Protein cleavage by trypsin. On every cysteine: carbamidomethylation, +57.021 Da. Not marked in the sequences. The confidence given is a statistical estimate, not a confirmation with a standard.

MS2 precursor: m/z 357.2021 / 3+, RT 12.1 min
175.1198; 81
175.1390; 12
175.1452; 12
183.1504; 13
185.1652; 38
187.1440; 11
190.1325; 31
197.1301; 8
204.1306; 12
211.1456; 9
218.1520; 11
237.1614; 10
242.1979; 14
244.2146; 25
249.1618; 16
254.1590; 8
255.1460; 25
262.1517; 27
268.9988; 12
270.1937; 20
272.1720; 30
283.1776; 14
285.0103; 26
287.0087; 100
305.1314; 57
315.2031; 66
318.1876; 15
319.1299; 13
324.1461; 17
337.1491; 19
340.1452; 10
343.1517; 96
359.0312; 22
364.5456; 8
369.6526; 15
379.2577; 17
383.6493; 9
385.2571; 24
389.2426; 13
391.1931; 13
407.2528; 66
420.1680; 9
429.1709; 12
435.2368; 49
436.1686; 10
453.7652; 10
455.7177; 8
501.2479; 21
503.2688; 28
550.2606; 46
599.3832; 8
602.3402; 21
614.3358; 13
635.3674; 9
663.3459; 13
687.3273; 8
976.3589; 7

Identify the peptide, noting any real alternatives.
1) RLHIDYPR - 99%

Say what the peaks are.
y1 (175.1198), y2 (272.1720), y3 (435.2368), y4 (550.2606), y5 (663.3459), b2 (270.1937), b3 (407.2528), b3 2+ (204.1306), b5 (635.3674), b5 2+ (318.1876), y2-NH3 (255.1460), b3-H2O (389.2426), a2 (242.1979), a3 (379.2577)